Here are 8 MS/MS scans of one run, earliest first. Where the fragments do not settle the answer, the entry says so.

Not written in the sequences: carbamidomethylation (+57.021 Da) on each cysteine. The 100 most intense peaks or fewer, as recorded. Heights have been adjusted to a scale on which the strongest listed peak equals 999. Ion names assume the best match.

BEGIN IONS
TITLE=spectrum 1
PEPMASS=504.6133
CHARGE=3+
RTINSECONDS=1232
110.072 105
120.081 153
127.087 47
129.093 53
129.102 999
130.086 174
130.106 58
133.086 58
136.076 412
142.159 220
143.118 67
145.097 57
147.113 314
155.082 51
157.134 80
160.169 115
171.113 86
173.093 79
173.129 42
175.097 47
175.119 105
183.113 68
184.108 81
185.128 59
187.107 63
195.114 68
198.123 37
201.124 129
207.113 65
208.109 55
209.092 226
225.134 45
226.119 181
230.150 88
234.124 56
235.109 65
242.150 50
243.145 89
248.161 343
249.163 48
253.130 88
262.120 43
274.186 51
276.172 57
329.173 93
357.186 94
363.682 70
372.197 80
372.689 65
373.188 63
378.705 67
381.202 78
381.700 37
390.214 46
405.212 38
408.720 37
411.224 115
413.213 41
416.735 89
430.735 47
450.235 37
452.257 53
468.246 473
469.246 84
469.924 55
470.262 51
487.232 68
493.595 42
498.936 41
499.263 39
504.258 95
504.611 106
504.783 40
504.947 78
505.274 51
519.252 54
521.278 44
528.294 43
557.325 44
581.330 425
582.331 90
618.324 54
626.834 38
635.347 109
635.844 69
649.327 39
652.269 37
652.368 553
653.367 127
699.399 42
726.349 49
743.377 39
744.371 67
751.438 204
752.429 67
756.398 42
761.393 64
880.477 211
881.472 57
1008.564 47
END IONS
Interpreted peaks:
120.08	F immonium
129.10	y1-H2O+
130.09	y1-NH3+
130.11	y1-H2O+ iso1
136.08	Y immonium
143.12	internal VA-CO
147.11	y1+
157.13	internal AL-CO
171.11	internal VA
185.13	internal AL
225.13	b2-H2O+
226.12	b2-NH3+
230.15	y2-H2O+
234.12	internal NF-CO
242.15	internal ALG
243.15	b2+
248.16	y2+
249.16	y2+ iso1
262.12	internal NF
276.17	internal FK
357.19	b3+
372.20	b6-H2O++
372.69	b6-NH3++
373.19	b6-NH3++ iso1
381.20	b6++
381.70	b6++ iso1
390.21	internal KNF
405.21	internal FKE
411.22	y3+
430.74	b7++
450.24	y4-H2O+
468.25	y4+
469.25	y4+ iso1
487.23	b4-NH3+
498.94	precursor-NH3+++
504.61	precursor+++
504.95	precursor+++ iso1
581.33	y5+
582.33	y5+ iso1
626.83	y11-NH3++
635.35	y11++
635.84	y11++ iso1
652.37	y6+
653.37	y6+ iso1
699.40	y12++
743.38	b6-H2O+
744.37	b6-NH3+
751.44	y7+
761.39	b6+
880.48	y8+
1008.56	y9+
Peptide call: NKNFKEVALGYTK - high, 99%
Calculated mass: 1510.8144 Da
Precursor mass error: +2.4 ppm
Backbone bonds with an ion: 12 of 12
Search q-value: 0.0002
Source protein: Glutamate synthase (NADPH), homotetrameric (gltA, B0MGB5)
Observed mass: 1510.818 Da

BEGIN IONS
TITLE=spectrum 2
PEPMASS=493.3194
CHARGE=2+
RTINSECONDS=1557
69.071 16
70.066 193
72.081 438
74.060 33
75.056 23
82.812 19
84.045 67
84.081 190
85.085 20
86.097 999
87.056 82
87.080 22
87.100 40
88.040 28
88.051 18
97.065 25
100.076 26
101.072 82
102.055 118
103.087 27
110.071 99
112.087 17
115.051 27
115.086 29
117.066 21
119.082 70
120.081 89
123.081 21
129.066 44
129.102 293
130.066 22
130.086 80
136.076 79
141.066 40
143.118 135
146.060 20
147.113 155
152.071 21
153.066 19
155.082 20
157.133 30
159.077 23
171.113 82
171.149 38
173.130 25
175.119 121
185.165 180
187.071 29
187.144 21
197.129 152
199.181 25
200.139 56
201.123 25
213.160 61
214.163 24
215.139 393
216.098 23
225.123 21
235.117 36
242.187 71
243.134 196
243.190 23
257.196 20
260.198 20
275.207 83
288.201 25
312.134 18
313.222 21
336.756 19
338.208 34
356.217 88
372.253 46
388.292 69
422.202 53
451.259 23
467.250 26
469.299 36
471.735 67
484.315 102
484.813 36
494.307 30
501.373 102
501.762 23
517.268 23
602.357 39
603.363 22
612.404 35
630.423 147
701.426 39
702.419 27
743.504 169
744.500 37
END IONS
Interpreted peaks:
84.05	E-H2O immonium
84.08	K-NH3 immonium
85.09	K-NH3 immonium iso1
86.10	L/I immonium
87.10	L/I immonium iso1
102.06	a1+
129.10	y1-H2O+
130.09	y1-NH3+
147.11	y1+
215.14	a2+
225.12	b2-H2O+
242.19	internal LK
243.13	b2+
243.19	internal LK iso1
257.20	y2-H2O+
275.21	y2+
338.21	b3-H2O+
356.22	b3+
372.25	y6++
388.29	y3+
467.25	b4-H2O+
469.30	internal IIEI
484.32	precursor-H2O++
484.81	precursor-H2O++ iso1
501.37	y4+
612.40	y5-H2O+
630.42	y5+
743.50	y6+
Peptide call: EIIEILKK - high, 99%
Calculated mass: 984.6219 Da
Precursor mass error: +2.3 ppm
Backbone bonds with an ion: 6 of 7
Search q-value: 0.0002
Source protein: Translation initiation factor IF-2 (infB, B0MD24)
Observed mass: 984.624 Da

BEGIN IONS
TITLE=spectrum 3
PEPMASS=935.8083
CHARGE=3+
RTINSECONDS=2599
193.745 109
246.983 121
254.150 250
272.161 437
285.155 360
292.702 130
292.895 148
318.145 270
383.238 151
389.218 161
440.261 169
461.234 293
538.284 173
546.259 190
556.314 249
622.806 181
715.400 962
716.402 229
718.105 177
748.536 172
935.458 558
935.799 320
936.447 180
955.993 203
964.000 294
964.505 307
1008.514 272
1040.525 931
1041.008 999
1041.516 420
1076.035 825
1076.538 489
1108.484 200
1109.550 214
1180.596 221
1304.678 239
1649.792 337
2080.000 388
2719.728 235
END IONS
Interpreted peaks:
254.15	b3-H2O+
272.16	b3+
285.16	internal VNA
318.15	internal PGY
546.26	internal PGYID
556.31	b6+
715.40	y6+
716.40	y6+ iso1
1008.51	y18-CH4SO++
1040.53	y18++
1076.04	y19++
1076.54	y19++ iso1
1304.68	y11+
1649.79	y14+
2080.00	y18+
Peptide call: GITVNAVAPGYIDTEM(+15.99)TEVLPEDVKK - fairly high, 90%
Calculated mass: 2804.4154 Da
Precursor mass error: -4.4 ppm
Backbone bonds with an ion: 7 of 25
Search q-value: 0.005
Source protein: 3-oxoacyl-[acyl-carrier-protein] reductase (fabG, B0MI41)
Observed mass: 2804.403 Da

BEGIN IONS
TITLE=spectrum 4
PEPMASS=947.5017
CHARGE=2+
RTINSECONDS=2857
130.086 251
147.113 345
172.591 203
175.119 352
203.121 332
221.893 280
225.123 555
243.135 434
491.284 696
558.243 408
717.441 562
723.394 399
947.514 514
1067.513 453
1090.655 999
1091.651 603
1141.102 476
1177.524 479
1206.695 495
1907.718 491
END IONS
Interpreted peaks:
130.09	y1-NH3+
147.11	y1+
225.12	internal EL-H2O
243.14	internal EL
491.28	y4+
717.44	y6+
1090.66	y9+
1091.65	y9+ iso1
1177.52	b10+
Peptide call: M(+15.99)VAELEDPYILITDKK - fairly high, 90%
Calculated mass: 1892.9805 Da
Precursor mass error: +4.4 ppm
Backbone bonds with an ion: 4 of 15
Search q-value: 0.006
Source protein: Chaperonin GroEL (groL, B0MGN8)
Observed mass: 1892.989 Da

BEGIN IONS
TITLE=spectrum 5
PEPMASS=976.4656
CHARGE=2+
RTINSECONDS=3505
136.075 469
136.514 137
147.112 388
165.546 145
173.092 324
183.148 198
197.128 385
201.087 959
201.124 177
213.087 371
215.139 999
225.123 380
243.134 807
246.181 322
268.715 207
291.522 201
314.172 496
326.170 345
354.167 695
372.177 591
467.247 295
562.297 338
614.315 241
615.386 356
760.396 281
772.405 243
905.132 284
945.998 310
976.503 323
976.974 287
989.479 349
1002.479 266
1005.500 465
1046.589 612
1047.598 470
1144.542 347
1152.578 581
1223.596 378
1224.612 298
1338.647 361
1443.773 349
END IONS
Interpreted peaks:
147.11	y1+
215.14	a2+
225.12	b2-H2O+
243.13	b2+
246.18	y2+
354.17	b3-H2O+
372.18	b3+
467.25	b4-H2O+
614.32	b5+
615.39	y6+
1005.50	y9+
1152.58	y10+
1223.60	y11+
1338.65	y12+
Peptide call: EIELEDAFENM(+15.99)GAQIVK - low, 45%; alternatively EIELEDAFENM(+15.99)GAQLVK - low, 45%
The I/L forms fit the peaks equally well.
Observed mass: 1950.917 Da

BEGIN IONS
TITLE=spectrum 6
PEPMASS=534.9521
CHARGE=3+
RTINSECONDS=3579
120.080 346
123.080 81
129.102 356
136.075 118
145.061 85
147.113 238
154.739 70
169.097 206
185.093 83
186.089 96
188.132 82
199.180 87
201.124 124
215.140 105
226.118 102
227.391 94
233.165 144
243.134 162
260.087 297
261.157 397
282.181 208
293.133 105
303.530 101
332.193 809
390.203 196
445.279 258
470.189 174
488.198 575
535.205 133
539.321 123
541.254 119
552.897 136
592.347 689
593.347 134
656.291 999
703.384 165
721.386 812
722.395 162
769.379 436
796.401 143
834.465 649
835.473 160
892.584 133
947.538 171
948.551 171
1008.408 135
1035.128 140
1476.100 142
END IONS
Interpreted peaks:
120.08	F immonium
129.10	y1-H2O+
145.06	b2+
147.11	y1+
169.10	internal PA
186.09	internal AN
215.14	internal LE-CO
243.13	internal LE
260.09	b3+
261.16	y2+
282.18	internal PAI
332.19	y3+
390.20	internal LEF
445.28	y4+
470.19	b5-H2O+
488.20	b5+
592.35	y5+
593.35	y5+ iso1
656.29	b7+
703.38	y6-H2O+
721.39	y6+
722.40	y6+ iso1
769.38	b8+
834.47	y7+
835.47	y7+ iso1
947.54	y8+
Peptide call: SGDLDPAILEFIANK - high, 99%
Calculated mass: 1601.8301 Da
Precursor mass error: +2.7 ppm
Backbone bonds with an ion: 11 of 14
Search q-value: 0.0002
Source protein: Acetate kinase (ackA, B0M9X0)
Observed mass: 1601.834 Da

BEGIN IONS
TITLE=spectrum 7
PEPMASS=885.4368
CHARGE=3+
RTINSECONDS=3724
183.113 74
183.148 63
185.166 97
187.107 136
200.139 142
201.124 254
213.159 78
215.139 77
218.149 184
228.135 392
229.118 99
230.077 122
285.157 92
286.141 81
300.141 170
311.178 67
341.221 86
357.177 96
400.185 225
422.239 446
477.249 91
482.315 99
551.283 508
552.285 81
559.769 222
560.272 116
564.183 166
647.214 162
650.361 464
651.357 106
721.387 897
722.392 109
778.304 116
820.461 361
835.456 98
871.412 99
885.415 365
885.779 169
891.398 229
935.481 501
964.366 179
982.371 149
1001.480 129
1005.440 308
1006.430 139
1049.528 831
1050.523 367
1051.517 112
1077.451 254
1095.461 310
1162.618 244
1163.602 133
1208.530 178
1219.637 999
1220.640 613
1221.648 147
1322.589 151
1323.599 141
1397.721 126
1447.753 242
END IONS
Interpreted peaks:
183.11	y3++
187.11	b2+
200.14	y2-H2O+
201.12	y2-NH3+
215.14	internal TI
218.15	y2+
228.14	internal LN
229.12	internal VE
230.08	internal ND
285.16	internal NLG
286.14	internal DVA
300.14	b3-H2O+
341.22	internal ILN
357.18	internal AVEG
400.19	internal GLND
422.24	y4+
551.28	y5+
552.29	y5+ iso1
564.18	internal PGM(+15.99)M(+15.99)D
650.36	y6+
721.39	y7+
722.39	y7+ iso1
820.46	y8+
935.48	y9+
964.37	b9-H2O+
982.37	b9+
1049.53	y10+
1050.52	y10+ iso1
1051.52	y10+ iso2
1077.45	b10-H2O+
1095.46	b10+
1162.62	y11+
1208.53	b11+
1219.64	y12+
1220.64	y12+ iso1
1221.65	y12+ iso2
1322.59	b12+
1323.60	b12+ iso1
Peptide call: VSMPGM(+15.99)M(+15.99)DTILNLGLNDVAVEGFAK - fairly high, 90%
Calculated mass: 2653.2801 Da
Precursor mass error: +3.2 ppm
Backbone bonds with an ion: 16 of 24
Source protein: Pyruvate, phosphate dikinase (ppdK, B0MAG9)
Observed mass: 2653.289 Da

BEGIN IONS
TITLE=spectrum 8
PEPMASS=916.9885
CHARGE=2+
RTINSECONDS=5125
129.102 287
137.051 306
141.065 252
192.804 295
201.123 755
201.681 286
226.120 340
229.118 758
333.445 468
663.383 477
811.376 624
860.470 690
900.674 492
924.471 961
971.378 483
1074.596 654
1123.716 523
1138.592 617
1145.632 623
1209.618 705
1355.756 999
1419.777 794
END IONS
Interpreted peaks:
201.12	a2+
229.12	b2+
811.38	y7+
860.47	y8-CH4SO+
924.47	y8+
1074.60	y10-CH4SO+
1138.59	y10+
1145.63	y11-CH4SO+
1209.62	y11+
1419.78	y13+
Peptide call: DIANPIATILSAAM(+15.99)M(+15.99)LR - fairly high, 90%
Calculated mass: 1831.9536 Da
Precursor mass error: +4.8 ppm
Backbone bonds with an ion: 6 of 16
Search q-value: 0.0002
Source protein: 3-isopropylmalate dehydrogenase (leuB, B0MCE2)
Observed mass: 1831.962 Da

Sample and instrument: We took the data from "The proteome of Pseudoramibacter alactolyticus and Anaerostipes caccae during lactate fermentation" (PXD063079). Species listed for the study: Anaerostipes caccae and Pseudoramibacter alactolyticus. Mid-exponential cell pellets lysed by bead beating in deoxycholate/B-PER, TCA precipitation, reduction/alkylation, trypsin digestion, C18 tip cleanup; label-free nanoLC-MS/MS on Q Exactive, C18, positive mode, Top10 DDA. Sample details: material: cells; time: mid-exponential phase. For digestion, trypsin was used. Setup: Q Exactive, HCD.